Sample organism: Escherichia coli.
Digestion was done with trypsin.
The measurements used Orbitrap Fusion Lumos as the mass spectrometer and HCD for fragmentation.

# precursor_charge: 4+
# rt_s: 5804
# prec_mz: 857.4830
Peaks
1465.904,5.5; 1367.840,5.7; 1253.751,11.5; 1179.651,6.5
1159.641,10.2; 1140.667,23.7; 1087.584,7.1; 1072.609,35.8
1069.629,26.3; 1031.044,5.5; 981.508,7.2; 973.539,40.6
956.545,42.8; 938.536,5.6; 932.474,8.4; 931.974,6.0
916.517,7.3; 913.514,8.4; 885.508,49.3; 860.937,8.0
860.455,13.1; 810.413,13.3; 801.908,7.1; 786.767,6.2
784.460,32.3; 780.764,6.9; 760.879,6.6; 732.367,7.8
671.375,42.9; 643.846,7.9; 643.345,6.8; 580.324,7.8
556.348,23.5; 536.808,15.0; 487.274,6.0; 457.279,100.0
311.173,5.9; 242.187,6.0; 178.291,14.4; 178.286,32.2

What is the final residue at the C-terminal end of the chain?
K, lysine.

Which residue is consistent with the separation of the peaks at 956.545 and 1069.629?
Delta = 113.084; match: leucine or isoleucine (L/I) (residue mass 113.084).

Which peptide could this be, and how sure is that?
1. GVSYDKPIIVSC[+57.0215]GSGVTAAVVLLALATLDVPNVK [0.99]

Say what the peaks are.
int VPN 311.17 | y4 457.28 | b9^2 487.27 | b10^2 536.81 | y5 556.35 | b11^2 580.32 | y6 671.38 | b14^2 732.37 | b15^2 760.88 | y7 784.46 | b16^2 810.41 | b8 860.46 | b17^2 860.94 | y8 885.51 | b19^2 931.97 | b19^2 iso1 932.47 | y9-H2O 938.54 | y9 956.55 | b9 973.54 | b20^2 981.51 | b21^2 1031.04 | y10 1069.63 | b10 1072.61 | b22^2 1087.58 | y11 1140.67 | b11 1159.64 | b24^2 1179.65 | y12 1253.75 | y14 1465.90

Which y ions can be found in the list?
y4, y5, y6, y7, y8, y9, y10, y11, y12 and y14.

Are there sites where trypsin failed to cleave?
No missed cleavages.

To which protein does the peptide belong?
3-mercaptopyruvate sulfurtransferase (sseA, P58388), residues 227 to 260.